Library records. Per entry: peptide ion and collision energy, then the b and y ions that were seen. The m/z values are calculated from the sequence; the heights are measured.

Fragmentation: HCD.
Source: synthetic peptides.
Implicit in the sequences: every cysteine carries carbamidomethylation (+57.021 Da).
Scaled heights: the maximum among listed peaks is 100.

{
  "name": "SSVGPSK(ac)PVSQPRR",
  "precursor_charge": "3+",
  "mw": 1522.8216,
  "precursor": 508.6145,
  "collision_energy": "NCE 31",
  "masses": [175.071,175.119,331.161,420.246,505.299,548.815,597.341,625.852,675.386,718.902,839.485],
  "heights": [8,3,2,16,4,12,43,100,19,1,4],
  "annotation": ["b2","y1","b4","y7^2","y8^2","y9^2","y10^2","y11^2","y12^2","y13^2","y7"]
}

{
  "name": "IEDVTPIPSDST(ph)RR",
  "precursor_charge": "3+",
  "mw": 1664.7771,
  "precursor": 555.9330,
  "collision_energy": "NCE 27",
  "masses": [175.119,243.134,358.161,449.693,554.761,558.277,605.285,654.819,655.330,712.332,776.854,898.378,1108.515],
  "heights": [7,56,30,49,79,13,49,20,26,100,37,47,11],
  "annotation": ["y1","b2","b3","y7^2","y9^2","b5","y10^2","y11^2","b6","y12^2","y13^2","y7","y9"]
}

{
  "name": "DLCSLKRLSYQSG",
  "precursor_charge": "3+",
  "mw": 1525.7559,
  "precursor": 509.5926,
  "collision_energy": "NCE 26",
  "masses": [163.071,229.118,389.149,537.292,569.814,618.824,649.830,682.853,717.360,726.369],
  "heights": [100,46,14,7,11,46,54,79,7,18],
  "annotation": ["y2","b2","b3","b9^2","y10^2","b10^2","y11^2","b11^2","b6","b12^2"]
}

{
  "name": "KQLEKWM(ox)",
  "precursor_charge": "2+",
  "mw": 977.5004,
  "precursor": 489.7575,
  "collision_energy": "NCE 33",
  "masses": [166.053,257.161,352.133,370.245,407.235,480.228,499.287,609.270,627.382,722.354,813.462,850.413],
  "heights": [58,23,94,13,6,84,23,52,19,100,10,35],
  "annotation": ["y1","b2","y2","b3","b6^2","y3","b4","y4","b5","y5","b6","y6"]
}

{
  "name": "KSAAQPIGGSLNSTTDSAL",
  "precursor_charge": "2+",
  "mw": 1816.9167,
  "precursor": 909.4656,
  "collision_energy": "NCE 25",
  "masses": [132.102,203.139,216.134,287.171,290.171,358.208,405.198,486.267,506.246,562.807,583.320,606.323,607.293,656.846,694.325,696.404,707.370,753.425,764.884,808.400,810.447,843.918,897.479,921.452,1008.484,1010.563,1065.506,1122.527,1124.606,1211.638,1312.686,1332.664,1413.733,1528.760],
  "heights": [3,8,3,7,8,18,3,100,11,7,3,8,5,8,7,71,5,16,30,52,10,34,13,5,3,20,3,16,21,15,13,30,5,2],
  "annotation": ["y1","y2","b2","b3","y3","b4","y4","b5","y5","b12^2","b6","b13^2","y6","b14^2","y7","b7","b15^2","b8","b16^2","b17^2","b9","b18^2","b10","y9","y10","b11","y11","y12","b12","b13","b14","y14","b15","b16"]
}

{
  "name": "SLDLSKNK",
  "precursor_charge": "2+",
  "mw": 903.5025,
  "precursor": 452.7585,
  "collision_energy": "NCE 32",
  "masses": [147.113,201.123,261.156,295.187,316.150,352.701,389.251,409.243,476.283,589.367,704.394,817.478],
  "heights": [14,44,22,3,32,10,10,10,35,30,100,3],
  "annotation": ["y1","b2","y2","y5^2","b3","y6^2","y3","y7^2","y4","y5","y6","y7"]
}

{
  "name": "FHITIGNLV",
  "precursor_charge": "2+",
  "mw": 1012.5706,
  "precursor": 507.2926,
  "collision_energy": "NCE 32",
  "masses": [118.086,231.170,285.135,335.190,392.211,398.219,448.753,499.266,612.350,669.372,783.415,896.499],
  "heights": [42,27,65,2,4,63,4,42,26,35,100,15],
  "annotation": ["y1","y2","b2","b6^2","b7^2","b3","b8^2","b4","b5","b6","b7","b8"]
}

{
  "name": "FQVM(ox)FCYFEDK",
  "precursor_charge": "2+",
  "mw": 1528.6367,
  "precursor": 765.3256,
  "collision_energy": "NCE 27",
  "masses": [147.113,262.140,276.134,375.203,391.182,522.238,538.251,578.228,627.762,669.307,691.791,701.314,829.337,861.345,992.400,1008.413,1139.469,1155.448,1254.517],
  "heights": [5,16,100,18,9,9,14,5,12,3,4,12,2,20,2,41,2,40,65],
  "annotation": ["y1","y2","b2","b3","y3","b4","y4","y8^2","y9^2","b5","y10^2","y5","b6","y6","b7","y7","b8","y8","y9"]
}

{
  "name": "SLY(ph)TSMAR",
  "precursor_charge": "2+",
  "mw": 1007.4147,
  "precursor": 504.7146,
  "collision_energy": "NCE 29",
  "masses": [175.119,201.123,246.156,377.197,444.153,461.199,464.229,565.276,808.306],
  "heights": [8,17,4,4,9,16,11,31,100],
  "annotation": ["y1","b2","y2","y3","b3","y7^2","y4","y5","y6"]
}

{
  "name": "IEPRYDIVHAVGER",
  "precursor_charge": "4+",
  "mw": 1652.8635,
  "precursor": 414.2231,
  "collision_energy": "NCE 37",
  "masses": [175.119,243.134,304.162,334.677,361.183,384.212,444.235,460.251,471.253,514.267,531.289,647.351,668.347,767.416,774.378],
  "heights": [28,8,2,28,21,2,1,52,5,6,100,4,37,4,15],
  "annotation": ["y1","b2","y2","y6^2","y3","y7^2","b7^2","y4","y12^3","y13^3","y5","b11^2","y6","y7","b6"]
}

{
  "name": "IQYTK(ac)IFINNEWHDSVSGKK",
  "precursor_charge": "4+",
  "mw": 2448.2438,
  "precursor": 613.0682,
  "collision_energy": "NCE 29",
  "masses": [147.113,242.150,275.208,332.229,338.687,395.229,405.213,419.261,429.227,506.261,522.267,554.274,586.788,605.362,643.810,648.671,676.366,700.831,720.389,736.708,757.373,789.451,830.908,857.448,887.450,936.519,972.502,1043.527,1172.569,1286.612],
  "heights": [9,24,2,5,11,5,10,7,1,9,9,5,4,9,19,2,40,100,7,2,87,27,91,20,17,7,4,13,4,2],
  "annotation": ["y1","b2","y2","y3","b5^2","b6^2","b3","y4","y8^2","b4","y9^2","y14^3","y10^2","y6","y11^2","y16^3","b5","y12^2","y7","y18^3","y13^2","b6","y14^2","y8","y15^2","b7","y16^2","y9","y10","y11"]
}

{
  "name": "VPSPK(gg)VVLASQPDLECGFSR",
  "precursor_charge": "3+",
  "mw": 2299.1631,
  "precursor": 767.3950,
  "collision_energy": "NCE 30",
  "masses": [175.119,197.128,262.151,284.160,361.713,409.219,411.248,466.241,467.790,503.308,540.743,546.824,610.854,623.351,626.271,722.420,755.314,821.488,868.398,934.572,983.425,1005.609,1009.012,1080.478,1092.641,1208.536,1220.700,1295.568,1366.606],
  "heights": [3,4,3,3,1,4,2,8,5,6,47,3,2,7,20,14,16,13,23,11,13,11,1,100,5,2,6,4,2],
  "annotation": ["y1","b2","y2","b3","b6^2","y3","b7^2","y4","b8^2","b9^2","y9^2","b10^2","b11^2","b5","y5","b6","y6","b7","y7","b8","y8","b9","y17^2","y9","b10","y10","b11","y11","y12"]
}